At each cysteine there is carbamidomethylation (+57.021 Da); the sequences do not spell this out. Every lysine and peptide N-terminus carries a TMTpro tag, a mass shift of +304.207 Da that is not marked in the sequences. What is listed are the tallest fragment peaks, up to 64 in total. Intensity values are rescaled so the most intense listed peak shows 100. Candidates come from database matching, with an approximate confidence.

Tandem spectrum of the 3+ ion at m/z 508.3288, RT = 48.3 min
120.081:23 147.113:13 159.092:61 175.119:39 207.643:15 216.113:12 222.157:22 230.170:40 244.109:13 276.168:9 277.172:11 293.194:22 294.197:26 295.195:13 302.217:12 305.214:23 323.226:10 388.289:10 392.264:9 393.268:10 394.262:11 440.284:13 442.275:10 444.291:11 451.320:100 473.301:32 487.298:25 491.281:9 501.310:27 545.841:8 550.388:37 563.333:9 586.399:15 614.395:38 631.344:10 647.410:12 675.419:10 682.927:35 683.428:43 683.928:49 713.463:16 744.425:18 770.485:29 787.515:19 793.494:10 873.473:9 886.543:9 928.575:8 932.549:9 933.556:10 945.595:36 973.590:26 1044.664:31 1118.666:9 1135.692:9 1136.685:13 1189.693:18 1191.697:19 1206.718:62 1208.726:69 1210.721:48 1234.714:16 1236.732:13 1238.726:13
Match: RGLVGWVK [98%]
Elemental formula: C59[13C]14H121N15[15N]4O15; Theoretical neutral mass: 1521.9641 Da; Error: +0.3 ppm; Intensity explained: 32%; Bonds covered: 4 of 7; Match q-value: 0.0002; Organism: Rattus norvegicus; Residues whose order the peaks leave open: R1-V4
Marked peaks: 159.092 [imm W], 305.214 [intact tag], 394.262 [b5^2], 451.320 [y1], 487.298 [b6^2], 501.310 [b2-NH3], 550.388 [y2], 614.395 [b3-NH3], 713.463 [b4-NH3], 770.485 [b5-NH3], 787.515 [b5], 793.494 [y4], 945.595 [a6], 973.590 [b6]

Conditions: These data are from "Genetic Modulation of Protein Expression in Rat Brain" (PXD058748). The sample derives from Rattus norvegicus. Sample conditions: material: whole brain. Protein digestion was performed with trypsin. Mass spectrometer Orbitrap Fusion, fragmentation HCD.